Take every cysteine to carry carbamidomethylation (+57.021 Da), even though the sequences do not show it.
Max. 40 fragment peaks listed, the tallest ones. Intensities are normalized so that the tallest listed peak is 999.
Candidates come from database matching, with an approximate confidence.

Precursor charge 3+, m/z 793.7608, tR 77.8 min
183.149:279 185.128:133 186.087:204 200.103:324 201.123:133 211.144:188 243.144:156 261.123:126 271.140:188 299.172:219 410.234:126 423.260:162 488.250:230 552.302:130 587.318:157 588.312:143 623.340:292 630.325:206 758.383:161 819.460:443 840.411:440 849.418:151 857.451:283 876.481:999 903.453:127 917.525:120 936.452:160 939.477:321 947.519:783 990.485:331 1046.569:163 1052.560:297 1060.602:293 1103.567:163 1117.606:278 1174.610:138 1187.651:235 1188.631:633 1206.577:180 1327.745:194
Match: AGAAPYVQVFDSLLAGPVAEYLK (prob. 99%)
Modifications: none
Molecular formula: C112H171N25O32
Theoretical neutral mass: 2378.2522 Da
Precursor mass error: +3.5 ppm
Matched intensity: 54%
Backbone bonds with an ion: 13 of 22
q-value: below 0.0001
Neutral mass: 2378.261 Da
Matched peaks:
423.260	y3
552.302	y4
623.340	y5
819.460	y7
410.234	y7++
876.481	y8
947.519	y9
1060.602	y10
200.103	b3
271.140	b4
630.325	b7
758.383	b8
857.451	b9
1206.577	b12
243.144	a4
185.128	int LA
201.123	int SL
261.123	int PY
488.250	int PYVQ
587.318	int PYVQV
Another precursor seems to contribute: VPTANLEDVLPLAEEINTILSK/3 at m/z 793.77, with b8 840.411, y8 917.525, b9 939.477, y9 1046.569, b10 1052.560, y10 1117.606, y12 1327.745

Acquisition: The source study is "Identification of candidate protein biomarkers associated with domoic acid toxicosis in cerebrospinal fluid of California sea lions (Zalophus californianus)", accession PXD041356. Origin (species): Zalophus californianus. The sample: material: cerebrospinal fluid; setting: stranded animals in rehabilitation, collected post-mortem. Enzymatic digestion was performed using trypsin. The instrument used was Orbitrap Fusion Lumos.